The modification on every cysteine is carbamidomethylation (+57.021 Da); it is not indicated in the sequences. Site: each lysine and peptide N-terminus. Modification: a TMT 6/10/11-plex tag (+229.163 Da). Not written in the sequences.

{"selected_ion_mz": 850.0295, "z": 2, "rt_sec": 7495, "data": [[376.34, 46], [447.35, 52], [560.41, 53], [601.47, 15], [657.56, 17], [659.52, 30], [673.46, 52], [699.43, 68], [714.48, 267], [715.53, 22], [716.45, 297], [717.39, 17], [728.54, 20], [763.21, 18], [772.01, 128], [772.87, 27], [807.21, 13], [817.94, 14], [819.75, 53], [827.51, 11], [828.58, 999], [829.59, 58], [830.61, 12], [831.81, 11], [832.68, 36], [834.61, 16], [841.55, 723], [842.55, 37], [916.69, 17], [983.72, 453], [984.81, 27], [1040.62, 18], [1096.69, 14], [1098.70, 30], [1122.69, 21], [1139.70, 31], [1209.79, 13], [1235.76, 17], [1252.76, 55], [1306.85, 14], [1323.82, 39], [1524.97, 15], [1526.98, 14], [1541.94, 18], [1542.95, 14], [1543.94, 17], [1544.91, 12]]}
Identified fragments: y1 at 376.34; b4 at 699.43; b10 at 1323.82; y7-NH3 at 983.72; y7-NH3 iso1 at 984.81
Candidates:
  LRAESEVPIVK: possible, 45%
  VNGTAIIQLPSK: unlikely, 5%
More than one sequence is compatible with the scan.

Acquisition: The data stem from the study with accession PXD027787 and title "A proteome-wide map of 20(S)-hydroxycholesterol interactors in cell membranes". Biological source: Mus musculus. Conditions of this sample: strain: NIH3T3; material: cell lysate; extract: biotinylated 20(S)-hydroxycholesterol probe pulldown; method: TMT6plex labelling, real-time search. The digestion used trypsin. Method used for fragmentation: CID. Fragment tolerance: 0.5 m/z.